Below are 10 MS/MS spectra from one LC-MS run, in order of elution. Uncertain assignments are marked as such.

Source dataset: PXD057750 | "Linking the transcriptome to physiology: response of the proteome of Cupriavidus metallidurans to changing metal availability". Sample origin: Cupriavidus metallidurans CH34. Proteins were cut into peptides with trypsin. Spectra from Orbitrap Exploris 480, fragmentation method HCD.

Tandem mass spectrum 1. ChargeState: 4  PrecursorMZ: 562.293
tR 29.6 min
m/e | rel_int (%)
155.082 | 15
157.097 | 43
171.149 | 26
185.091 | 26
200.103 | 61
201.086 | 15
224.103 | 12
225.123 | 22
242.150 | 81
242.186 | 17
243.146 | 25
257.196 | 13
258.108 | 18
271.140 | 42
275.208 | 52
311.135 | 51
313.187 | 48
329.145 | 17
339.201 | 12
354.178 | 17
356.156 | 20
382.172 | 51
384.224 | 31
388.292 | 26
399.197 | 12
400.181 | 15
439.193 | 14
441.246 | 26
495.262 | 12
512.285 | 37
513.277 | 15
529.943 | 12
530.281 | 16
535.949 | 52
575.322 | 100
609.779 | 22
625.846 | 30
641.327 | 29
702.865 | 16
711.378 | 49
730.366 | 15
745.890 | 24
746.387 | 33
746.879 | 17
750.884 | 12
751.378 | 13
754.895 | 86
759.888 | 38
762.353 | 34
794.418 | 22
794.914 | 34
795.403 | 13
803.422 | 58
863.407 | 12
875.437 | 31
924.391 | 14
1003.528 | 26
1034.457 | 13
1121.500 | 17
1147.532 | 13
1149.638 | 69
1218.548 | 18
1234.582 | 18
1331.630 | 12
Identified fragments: 275.208 y2+ +KK, 388.292 y3+ +I, 1149.638 y10+, 575.322 y10++, 625.846 y11++ +T, 711.378 y13++ +GN, 754.895 y14++ +S, 803.422 y15++ +P, 535.949 y15+++, 242.150 b2+ +LQ, 313.187 b3+ +A, 384.224 b4+ +A, 441.246 b5+ +G, 512.285 b6+ +A, 641.327 b7+ +E, 257.196 y2-H2O+, 702.865 y13-NH3++, 745.890 y14-H2O++, 746.387 y14-NH3++, 794.418 y15-H2O++, 794.914 y15-NH3++, 225.123 b2-NH3+, 157.097 internal-PS-CO, 185.091 internal-PS, 200.103 internal-QA, 201.086 internal-AE, 242.186 internal-IK, 258.108 internal-GAE, 271.140 internal-QAA, 329.145 internal-AGAE, 356.156 internal-PSGN
Candidate: LQAAGAEPSGNTPAQH(+57.02)AAEIKK (confidence 0.60); else LQAAGAEPSGNTPAQHAAE(+57.02)IKK (confidence 0.10)
The site of the modification is ambiguous.

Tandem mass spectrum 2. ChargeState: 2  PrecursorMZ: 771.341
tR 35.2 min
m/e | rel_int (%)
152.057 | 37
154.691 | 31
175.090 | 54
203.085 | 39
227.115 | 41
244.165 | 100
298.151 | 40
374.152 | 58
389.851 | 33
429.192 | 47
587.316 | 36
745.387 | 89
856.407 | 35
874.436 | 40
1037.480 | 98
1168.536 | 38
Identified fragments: 244.165 y2+ +PK, 587.316 y7+, 745.387 y9+ +TG, 874.436 y10+ +E, 1037.480 y11+ +Y, 1168.536 y12+ +M, 203.085 b2+ +MA, 374.152 b5+ +GGG, 856.407 y10-H2O+, 175.090 a2+
Candidate: MAGGGMYETGAGGSAPK (confidence 0.90)

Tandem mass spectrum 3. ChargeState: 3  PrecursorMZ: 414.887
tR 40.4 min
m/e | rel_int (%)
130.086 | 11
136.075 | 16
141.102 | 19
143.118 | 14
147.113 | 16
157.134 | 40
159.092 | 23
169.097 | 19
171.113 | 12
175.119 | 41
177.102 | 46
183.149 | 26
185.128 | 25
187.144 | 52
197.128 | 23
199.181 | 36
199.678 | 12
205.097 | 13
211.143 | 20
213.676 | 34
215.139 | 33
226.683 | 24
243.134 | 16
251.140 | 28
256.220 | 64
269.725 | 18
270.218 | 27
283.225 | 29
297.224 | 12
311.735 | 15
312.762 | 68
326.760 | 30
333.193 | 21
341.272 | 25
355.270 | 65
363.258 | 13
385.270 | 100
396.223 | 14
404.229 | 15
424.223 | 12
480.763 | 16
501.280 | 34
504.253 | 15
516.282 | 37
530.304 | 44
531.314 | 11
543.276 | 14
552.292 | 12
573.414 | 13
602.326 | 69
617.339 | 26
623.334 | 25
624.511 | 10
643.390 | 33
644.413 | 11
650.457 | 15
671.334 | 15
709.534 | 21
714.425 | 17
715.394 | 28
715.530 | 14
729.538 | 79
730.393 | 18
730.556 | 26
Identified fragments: 147.113 y1+ +K, 333.193 y2+ +W, 404.229 y3+ +A, 501.280 y4+ +P, 251.140 y4++, 543.276 b5+, 671.334 b7+ +AG, 130.086 y1-NH3+, 169.097 b2-NH3+, 141.102 b3-H2O++, 396.223 b4-H2O+, 159.092 imm W
Candidate: KGLN(+0.98)EAGAPAWK (confidence 0.65)

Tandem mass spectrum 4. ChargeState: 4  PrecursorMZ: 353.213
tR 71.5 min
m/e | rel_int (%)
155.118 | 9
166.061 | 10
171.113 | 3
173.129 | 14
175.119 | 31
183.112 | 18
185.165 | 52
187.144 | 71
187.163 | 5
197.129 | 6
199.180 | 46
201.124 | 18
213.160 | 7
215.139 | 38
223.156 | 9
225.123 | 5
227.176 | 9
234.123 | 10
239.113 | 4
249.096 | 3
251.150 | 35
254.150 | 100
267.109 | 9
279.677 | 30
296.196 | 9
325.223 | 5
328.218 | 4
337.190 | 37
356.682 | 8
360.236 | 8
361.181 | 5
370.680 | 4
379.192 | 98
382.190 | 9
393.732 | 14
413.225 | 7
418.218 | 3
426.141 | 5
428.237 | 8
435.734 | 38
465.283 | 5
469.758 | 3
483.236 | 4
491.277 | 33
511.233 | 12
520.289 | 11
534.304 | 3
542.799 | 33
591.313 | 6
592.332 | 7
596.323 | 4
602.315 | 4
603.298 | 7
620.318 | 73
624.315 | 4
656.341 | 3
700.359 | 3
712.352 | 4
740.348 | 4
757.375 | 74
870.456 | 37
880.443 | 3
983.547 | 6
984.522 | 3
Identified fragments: 175.119 y1+ +R, 360.236 y2+ +K(+57.02), 491.277 y3+ +M, 620.318 y4+ +E, 757.375 y5+ +H, 379.192 y5++, 870.456 y6+ +L, 435.734 y6++, 983.547 y7+ +L, 542.799 y8++ +T, 592.332 y9++ +V, 227.176 b2+ +IL, 602.315 y4-H2O+, 603.298 y4-NH3+, 740.348 y5-NH3+, 370.680 y5-NH3++, 199.180 a2+, 173.129 internal-VT-CO, 183.112 internal-VT-H2O, 185.165 internal-LV-CO, 187.144 internal-TL-CO, 197.129 internal-TL-H2O, 201.124 internal-VT, 213.160 internal-LV, 215.139 internal-TL, 223.156 internal-LH-CO, 239.113 internal-HE-CO, 249.096 internal-HE-H2O, 251.150 internal-LH, 267.109 internal-HE, 465.283 internal-TLLH, 511.233 internal-LHEM
Candidate: ILVTLLHEMK(+57.02)R (confidence 0.75)

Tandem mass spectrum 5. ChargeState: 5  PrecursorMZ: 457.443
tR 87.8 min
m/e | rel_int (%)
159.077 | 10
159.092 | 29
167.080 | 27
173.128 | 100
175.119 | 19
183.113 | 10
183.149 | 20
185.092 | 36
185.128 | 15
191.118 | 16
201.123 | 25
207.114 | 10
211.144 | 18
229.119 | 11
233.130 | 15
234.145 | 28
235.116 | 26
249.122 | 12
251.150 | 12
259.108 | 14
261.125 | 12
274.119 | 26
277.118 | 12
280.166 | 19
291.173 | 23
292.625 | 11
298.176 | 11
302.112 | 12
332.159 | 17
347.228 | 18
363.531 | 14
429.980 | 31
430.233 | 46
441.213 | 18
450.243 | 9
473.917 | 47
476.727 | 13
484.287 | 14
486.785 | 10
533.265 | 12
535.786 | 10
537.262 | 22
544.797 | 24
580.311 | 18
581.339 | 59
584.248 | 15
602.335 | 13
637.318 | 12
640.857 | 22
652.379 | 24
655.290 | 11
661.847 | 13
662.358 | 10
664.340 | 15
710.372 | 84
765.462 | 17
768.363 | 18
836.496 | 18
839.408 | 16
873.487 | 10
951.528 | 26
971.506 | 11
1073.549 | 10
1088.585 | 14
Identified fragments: 175.119 y1+ +R, 450.243 y3+ +FQ, 664.340 y5+ +VD, 971.506 y7+ +LH(+57.02), 535.786 y8++ +V, 640.857 y10++ +PL, 191.118 a2+
Candidate: AFQM(+15.99)HPFKPLVLH(+57.02)VDFQR (confidence 0.35)

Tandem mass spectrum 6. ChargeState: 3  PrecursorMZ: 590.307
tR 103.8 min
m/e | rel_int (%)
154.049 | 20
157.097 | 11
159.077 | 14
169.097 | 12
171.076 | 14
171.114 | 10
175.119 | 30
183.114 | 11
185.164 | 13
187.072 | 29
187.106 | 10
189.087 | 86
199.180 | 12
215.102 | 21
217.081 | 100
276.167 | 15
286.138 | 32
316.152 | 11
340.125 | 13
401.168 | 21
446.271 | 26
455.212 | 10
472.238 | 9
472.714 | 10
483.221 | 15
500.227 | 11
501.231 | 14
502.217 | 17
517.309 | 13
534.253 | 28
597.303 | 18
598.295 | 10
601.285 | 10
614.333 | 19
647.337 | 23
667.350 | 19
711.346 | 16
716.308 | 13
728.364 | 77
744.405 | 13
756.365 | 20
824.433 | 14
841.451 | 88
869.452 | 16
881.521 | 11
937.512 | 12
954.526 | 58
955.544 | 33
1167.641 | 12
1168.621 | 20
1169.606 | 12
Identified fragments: 175.119 y1+ +R, 276.167 y2+ +T, 446.271 y4+ +GI, 517.309 y5+ +A, 614.333 y6+ +N(-17.03), 728.364 y7+ +N, 841.451 y8+ +I, 954.526 y9+ +L, 1168.621 y11+ +DV, 217.081 b2+ +SE, 316.152 b3+ +V, 502.217 b5+ +GE, 601.285 b6+ +V, 716.308 b7+ +D, 597.303 y6-NH3+, 711.346 y7-NH3+, 824.433 y8-NH3+, 937.512 y9-NH3+, 189.087 a2+, 157.097 internal-VG, 159.077 internal-GE-CO, 171.114 internal-GI, 187.072 internal-GE, 187.106 internal-VD-CO, 215.102 internal-VD, 286.138 internal-EVG, 340.125 internal-NN(-17.03)AG, 401.168 internal-GEVD
Candidate: SEVGEVDVLINN(-17.03)AGITR (confidence 0.70)

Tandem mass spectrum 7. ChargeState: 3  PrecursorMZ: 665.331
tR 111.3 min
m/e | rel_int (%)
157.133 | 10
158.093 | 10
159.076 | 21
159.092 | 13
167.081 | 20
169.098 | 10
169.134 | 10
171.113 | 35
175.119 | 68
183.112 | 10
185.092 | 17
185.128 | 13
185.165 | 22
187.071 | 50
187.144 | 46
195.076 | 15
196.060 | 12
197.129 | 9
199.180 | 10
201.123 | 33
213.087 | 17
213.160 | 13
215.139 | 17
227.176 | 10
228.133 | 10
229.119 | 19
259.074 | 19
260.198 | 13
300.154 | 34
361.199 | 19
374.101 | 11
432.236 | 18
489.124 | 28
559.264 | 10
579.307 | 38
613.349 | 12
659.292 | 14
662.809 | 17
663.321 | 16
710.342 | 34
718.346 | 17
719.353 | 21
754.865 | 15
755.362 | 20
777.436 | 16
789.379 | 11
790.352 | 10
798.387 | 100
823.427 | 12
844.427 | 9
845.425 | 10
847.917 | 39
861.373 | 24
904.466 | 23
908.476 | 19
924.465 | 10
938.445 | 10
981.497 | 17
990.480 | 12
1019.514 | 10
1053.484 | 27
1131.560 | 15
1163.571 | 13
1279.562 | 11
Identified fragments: 175.119 y1+ +R, 718.346 y7+, 1053.484 y10+ +AE(+21.98)L, 662.809 y13++ +AAE, 719.353 y14++ +I, 754.865 y15++ +A, 798.387 y16++ +S, 847.917 y17++ +V, 904.466 y18++ +L, 187.071 b2+ +GE, 300.154 b3+ +L, 1163.571 b12+, 158.093 y1-NH3+, 710.342 y14-H2O++, 789.379 y16-H2O++, 159.076 a2+, 755.362 y15++ isotope
Candidate: GELVSAIAAEAELSNAAAER with a sodium ion in place of a proton (+21.982 Da) (unlocalised) (confidence 0.90)

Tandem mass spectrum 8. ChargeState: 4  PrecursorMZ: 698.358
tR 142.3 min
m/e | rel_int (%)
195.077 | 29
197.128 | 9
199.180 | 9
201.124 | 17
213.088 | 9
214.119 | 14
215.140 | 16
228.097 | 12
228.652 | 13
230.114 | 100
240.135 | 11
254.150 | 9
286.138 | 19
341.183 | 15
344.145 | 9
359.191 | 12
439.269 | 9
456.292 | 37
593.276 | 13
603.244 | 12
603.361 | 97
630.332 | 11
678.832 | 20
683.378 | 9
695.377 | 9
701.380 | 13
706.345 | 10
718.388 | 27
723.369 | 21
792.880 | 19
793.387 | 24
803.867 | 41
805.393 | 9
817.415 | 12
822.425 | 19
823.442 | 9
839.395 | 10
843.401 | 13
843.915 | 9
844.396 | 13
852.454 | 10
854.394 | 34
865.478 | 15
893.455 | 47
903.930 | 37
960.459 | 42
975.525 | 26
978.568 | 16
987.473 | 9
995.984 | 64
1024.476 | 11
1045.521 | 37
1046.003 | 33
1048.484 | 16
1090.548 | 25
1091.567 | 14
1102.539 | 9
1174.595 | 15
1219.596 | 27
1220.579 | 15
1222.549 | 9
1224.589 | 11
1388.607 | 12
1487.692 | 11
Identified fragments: -
Candidate: not identified

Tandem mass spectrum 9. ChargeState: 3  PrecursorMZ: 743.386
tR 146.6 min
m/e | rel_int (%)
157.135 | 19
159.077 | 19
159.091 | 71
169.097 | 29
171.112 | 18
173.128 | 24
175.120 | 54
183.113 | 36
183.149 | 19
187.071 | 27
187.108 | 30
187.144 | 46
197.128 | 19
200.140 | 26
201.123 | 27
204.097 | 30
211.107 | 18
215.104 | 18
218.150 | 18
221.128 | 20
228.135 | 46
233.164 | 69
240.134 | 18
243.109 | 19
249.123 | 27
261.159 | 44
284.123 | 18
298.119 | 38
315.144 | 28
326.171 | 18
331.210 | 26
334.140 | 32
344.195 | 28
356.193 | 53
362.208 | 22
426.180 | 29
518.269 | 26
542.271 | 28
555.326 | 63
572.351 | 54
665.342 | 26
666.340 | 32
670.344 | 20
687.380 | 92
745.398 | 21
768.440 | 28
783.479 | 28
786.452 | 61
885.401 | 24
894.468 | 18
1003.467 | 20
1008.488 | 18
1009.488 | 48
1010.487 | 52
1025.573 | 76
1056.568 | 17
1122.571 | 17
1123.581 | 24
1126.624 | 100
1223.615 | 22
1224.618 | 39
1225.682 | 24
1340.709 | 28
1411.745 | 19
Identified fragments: 175.120 y1+ +R, 331.210 y3+ +GV, 572.351 y5+ +QL, 687.380 y6+ +D, 344.195 y6++, 786.452 y7+ +V, 1025.573 y10+ +GS(-18.01)L, 1126.624 y11+ +T, 1225.682 y12+ +V, 1340.709 y13+ +D, 1411.745 y14+ +A, 228.135 b2+ +LN, 356.193 b3+ +Q, 542.271 b4+ +W, 1003.467 b8+, 555.326 y5-NH3+, 670.344 y6-NH3+, 768.440 y7-H2O+, 211.107 b2-NH3+, 200.140 a2+, 159.077 internal-TG, 171.112 internal-LG, 173.128 internal-VT-CO, 183.113 internal-S(-18.01)L, 187.071 internal-AD, 187.108 internal-DV-CO, 201.123 internal-VT, 215.104 internal-DV, 240.134 internal-GS(-18.01)L, 243.109 internal-NQ, 315.144 internal-QW, 334.140 internal-FAD, 159.091 imm W
Candidate: LNQWQFADVTGS(-18.01)LVDQLGVR (confidence 0.85)

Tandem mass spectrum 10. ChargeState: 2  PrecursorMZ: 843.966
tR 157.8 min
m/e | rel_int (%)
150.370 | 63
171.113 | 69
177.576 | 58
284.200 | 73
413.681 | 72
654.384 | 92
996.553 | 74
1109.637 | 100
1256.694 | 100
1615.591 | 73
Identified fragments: 654.384 y6+, 996.553 y9+ +NDI, 1109.637 y10+ +I, 1256.694 y11+ +F, 171.113 b2+ +GL, 284.200 b3+ +L
Candidate: GLLM(+15.99)FINDIHSLGLK (confidence 0.90)